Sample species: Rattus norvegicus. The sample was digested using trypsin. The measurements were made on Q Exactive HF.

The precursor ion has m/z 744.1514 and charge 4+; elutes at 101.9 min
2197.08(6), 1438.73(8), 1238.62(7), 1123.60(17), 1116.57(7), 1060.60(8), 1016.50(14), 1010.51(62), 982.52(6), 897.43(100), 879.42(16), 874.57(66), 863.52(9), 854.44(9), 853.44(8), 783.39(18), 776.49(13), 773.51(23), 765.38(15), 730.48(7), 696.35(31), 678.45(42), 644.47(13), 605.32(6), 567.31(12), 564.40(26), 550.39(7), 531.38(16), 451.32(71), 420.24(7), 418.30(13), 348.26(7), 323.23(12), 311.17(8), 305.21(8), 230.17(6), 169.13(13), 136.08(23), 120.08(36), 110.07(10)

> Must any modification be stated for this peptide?
Reportable modification: yes; a TMTpro tag on the N-terminus and a TMTpro tag on K22.

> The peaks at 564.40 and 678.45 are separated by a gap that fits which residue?
A difference of 114.05 is observed; it matches asparagine (N), residue mass 114.04.

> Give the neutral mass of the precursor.
2972.576 Da. Working: subtract the proton mass 1.00728 from the m/z, then multiply by 4.

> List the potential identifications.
{"(+304.21)-DFESNIIDSSALNGGFQPVNIK(+304.21)": "99%"}

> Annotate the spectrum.
120.08 immonium F; 305.21 intact tag; 311.17 internal PVN; 420.24 b1; 451.32 y1; 564.40 y2; 567.31 b2; 678.45 y3; 696.35 b3; 765.38 b4-H2O; 783.39 b4; 874.57 y5; 879.42 b5-H2O; 897.43 b5; 982.52 a6; 1010.51 b6; 1123.60 b7; 1238.62 b8; 2197.08 b18

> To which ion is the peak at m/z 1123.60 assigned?
Peak at m/z 1123.60, assigned b7: the first 7 residues (DFESNII), charge 1+.

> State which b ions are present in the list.
b1, b2, b3, b4, b5, b6, b7, b8 and b18.